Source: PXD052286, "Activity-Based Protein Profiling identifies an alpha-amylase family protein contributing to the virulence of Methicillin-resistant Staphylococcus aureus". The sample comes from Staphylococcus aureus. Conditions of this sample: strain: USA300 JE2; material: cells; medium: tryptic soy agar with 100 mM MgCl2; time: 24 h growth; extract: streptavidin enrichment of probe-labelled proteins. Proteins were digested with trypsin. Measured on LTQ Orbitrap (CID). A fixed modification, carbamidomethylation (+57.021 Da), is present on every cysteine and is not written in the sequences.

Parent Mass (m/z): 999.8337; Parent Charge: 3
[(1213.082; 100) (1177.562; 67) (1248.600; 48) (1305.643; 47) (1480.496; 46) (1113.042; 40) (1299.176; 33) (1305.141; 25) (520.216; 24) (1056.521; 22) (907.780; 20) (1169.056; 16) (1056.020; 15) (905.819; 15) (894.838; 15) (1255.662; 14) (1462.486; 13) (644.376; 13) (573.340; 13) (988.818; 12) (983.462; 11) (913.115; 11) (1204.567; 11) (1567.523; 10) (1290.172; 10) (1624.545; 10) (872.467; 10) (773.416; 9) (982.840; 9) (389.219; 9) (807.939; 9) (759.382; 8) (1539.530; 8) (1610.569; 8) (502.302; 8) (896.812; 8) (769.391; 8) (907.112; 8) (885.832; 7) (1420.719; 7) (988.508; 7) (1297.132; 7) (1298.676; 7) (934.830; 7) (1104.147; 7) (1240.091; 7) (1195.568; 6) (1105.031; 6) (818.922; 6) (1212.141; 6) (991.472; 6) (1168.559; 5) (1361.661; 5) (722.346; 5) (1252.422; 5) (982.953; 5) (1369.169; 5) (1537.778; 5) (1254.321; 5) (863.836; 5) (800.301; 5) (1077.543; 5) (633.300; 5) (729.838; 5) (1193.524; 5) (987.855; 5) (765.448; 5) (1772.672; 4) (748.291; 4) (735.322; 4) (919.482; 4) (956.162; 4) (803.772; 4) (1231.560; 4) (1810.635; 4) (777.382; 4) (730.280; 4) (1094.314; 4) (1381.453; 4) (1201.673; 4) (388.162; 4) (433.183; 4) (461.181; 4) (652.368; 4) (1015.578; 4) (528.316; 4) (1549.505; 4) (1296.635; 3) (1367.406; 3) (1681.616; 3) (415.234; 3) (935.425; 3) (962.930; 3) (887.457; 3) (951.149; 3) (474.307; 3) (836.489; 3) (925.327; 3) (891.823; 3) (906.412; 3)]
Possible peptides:
1. FLQLAAENNCTVVNLSSSSNYFHLLR 0.90
Elemental formula: C132H205N37O41S | Monoisotopic mass: 2996.4814 Da | Precursor mass error: -0.7 ppm | Matched intensity: 49% | Backbone bonds with an ion: 9 of 25 | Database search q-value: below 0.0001 | Observed mass: 2996.479 Da
Peak labels:
- 1537.778: y13
- 769.391: y13^2+
- 818.922: y14^2+
- 1056.020: y18^2+
- 1113.042: y19^2+
- 1177.562: y20^2+
- 1213.082: y21^2+
- 1248.600: y22^2+
- 1305.141: y23^2+
- 1369.169: y24^2+
- 913.115: y24^3+
- 389.219: b3
- 502.302: b4
- 573.340: b5
- 644.376: b6
- 773.416: b7
- 887.457: b8
- 1361.661: b12
- 1168.559: y20-H2O^2+
- 1169.056: y20-NH3^2+
- 1204.567: y21-NH3^2+
- 1240.091: y22-NH3^2+
- 1296.635: y23-NH3^2+
- 474.307: a4
- 1056.521: y18^2+ isotope
- 1297.132: y23-NH3^2+ isotope
- 1305.643: y23^2+ isotope